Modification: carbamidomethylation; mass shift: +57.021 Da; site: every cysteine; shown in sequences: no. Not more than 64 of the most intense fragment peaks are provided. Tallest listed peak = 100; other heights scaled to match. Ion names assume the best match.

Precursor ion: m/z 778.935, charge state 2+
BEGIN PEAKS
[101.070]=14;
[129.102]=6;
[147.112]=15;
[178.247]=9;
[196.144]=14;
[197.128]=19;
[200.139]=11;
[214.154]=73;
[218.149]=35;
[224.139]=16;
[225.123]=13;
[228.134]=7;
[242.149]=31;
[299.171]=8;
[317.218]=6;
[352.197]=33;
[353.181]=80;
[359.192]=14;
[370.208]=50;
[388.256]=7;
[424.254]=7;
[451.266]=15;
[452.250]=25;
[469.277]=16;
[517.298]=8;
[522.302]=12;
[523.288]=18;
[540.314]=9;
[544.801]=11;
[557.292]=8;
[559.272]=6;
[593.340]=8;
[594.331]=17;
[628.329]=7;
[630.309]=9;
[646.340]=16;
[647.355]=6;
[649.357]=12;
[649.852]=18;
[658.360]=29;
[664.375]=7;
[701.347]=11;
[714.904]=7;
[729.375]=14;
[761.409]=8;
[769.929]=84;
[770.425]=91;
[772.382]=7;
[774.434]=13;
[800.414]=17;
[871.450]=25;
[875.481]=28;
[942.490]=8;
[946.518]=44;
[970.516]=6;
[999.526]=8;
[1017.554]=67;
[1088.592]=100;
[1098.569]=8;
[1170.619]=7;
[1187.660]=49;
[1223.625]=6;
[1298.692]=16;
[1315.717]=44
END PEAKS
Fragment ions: 147.112 y_1 +K; 218.149 y_2 +A; 317.218 y_3 +V; 388.256 y_4 +A; 517.298 y_5 +Q(+0.98); 646.340 y_6 +E; 774.434 y_7 +K; 875.481 y_8 +T; 946.518 y_9 +A; 1017.554 y_10 +A; 1088.592 y_11 +A; 544.801 y_11^2; 1187.660 y_12 +V; 594.331 y_12^2; 1315.717 y_13 +Q; 658.360 y_13^2; 714.904 y_14^2 +I; 242.149 b_2 +QI; 370.208 b_3 +Q; 469.277 b_4 +V; 540.314 b_5 +A; 129.102 y_1-H2O; 200.139 y_2-H2O; 628.329 y_6-H2O; 1298.692 y_13-NH3; 649.357 y_13-H2O^2; 649.852 y_13-NH3^2; 224.139 b_2-H2O; 225.123 b_2-NH3; 352.197 b_3-H2O; 353.181 b_3-NH3; 451.266 b_4-H2O; 452.250 b_4-NH3; 522.302 b_5-H2O; 523.288 b_5-NH3; 593.340 b_6-H2O; 664.375 b_7-H2O; 1223.625 b_12-NH3; 101.070 a_1; 214.154 a_2; 769.929 precursor-H2O^2; 770.425 precursor-NH3^2; 228.134 internal QV; 299.171 internal QVA; 359.192 internal TKE
Candidates, best first:
* QIQVAAATKEQ(+0.98)AVAK | almost certain
Molecular formula: C67H117N19O23
Share of listed intensity explained: 86%
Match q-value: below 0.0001
Precursor neutral mass: 1555.855 Da
Order taken from the database: none

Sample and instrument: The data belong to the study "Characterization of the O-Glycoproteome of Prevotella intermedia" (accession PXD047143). Species: Prevotella intermedia ATCC 25611 = DSM 20706. The sample: strain: ATCC 25611. Proteins were subjected to digestion with trypsin. Instrument used: Orbitrap Fusion Lumos.